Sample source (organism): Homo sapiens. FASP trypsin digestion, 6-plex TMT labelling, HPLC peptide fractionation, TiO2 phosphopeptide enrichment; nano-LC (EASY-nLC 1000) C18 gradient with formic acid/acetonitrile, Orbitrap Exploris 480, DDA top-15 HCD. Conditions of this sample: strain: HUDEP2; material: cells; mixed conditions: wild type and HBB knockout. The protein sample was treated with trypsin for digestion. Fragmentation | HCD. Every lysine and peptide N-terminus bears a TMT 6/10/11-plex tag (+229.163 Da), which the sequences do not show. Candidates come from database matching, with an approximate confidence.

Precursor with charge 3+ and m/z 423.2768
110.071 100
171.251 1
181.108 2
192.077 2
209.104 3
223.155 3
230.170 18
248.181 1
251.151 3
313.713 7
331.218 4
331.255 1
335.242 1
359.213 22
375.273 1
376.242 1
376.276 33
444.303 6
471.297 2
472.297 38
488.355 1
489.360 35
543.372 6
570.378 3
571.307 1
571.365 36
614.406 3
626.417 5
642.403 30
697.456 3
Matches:
1. ELVAHLK (prob. 99%)
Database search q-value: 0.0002 | From protein: Endoglin (ENG, P17813) | Taxon: Homo sapiens | Residues whose order the peaks leave open: none
Assigned peaks:
110.07 → immonium H
181.11 → AH-28 internal
209.10 → AH internal
223.16 → HL-28 internal
230.17 → cleaved tag
251.15 → HL internal
313.71 → y3^2
331.22 → a1
359.21 → b1
376.28 → y1
444.30 → a2
472.30 → b2
489.36 → y2
543.37 → a3
571.37 → b3
614.41 → a4
626.42 → y3
642.40 → b4
697.46 → y4